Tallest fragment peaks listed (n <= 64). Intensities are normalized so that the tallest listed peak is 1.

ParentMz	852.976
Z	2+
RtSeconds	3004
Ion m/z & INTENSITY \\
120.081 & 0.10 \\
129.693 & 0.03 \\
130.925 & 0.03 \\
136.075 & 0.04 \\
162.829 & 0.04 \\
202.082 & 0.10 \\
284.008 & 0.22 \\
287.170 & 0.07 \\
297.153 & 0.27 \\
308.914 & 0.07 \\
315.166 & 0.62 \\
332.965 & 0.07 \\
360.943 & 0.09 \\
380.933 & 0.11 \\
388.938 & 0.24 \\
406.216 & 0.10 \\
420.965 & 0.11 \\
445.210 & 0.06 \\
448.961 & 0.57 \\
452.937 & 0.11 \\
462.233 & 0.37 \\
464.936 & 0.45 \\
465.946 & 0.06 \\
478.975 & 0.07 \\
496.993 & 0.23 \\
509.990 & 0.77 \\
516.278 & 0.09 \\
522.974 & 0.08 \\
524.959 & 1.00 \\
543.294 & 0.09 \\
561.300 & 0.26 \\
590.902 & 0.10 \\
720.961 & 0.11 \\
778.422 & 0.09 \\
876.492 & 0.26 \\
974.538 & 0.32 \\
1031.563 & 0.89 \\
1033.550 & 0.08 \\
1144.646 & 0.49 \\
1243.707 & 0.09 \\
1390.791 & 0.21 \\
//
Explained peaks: y3 at 406.216, y7 at 778.422, y9 at 974.538, y10 at 1031.563, y10++ at 516.278, y11 at 1144.646, y12 at 1243.707, y13 at 1390.791, b2 at 202.082, b3 at 315.166, b4 at 462.233, b5 at 561.300, b3-H2O at 297.153, b4-NH3 at 445.210, b5-H2O at 543.294, a3 at 287.170, immonium F at 120.081
Proposed peptide: NSIFVLGPVGTTLHLH [99%]
Mods: none | Molecular formula: C79H125N21O21 | Backbone bonds with an ion: 8 of 15 | Species: Homo sapiens | Neutral mass: 1703.937 Da | Order not fixed by the main ion series: N1-S2, P8-V9, G10-L13, H14-H16

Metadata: The sample under study is from Homo sapiens. Fragmentation by HCD.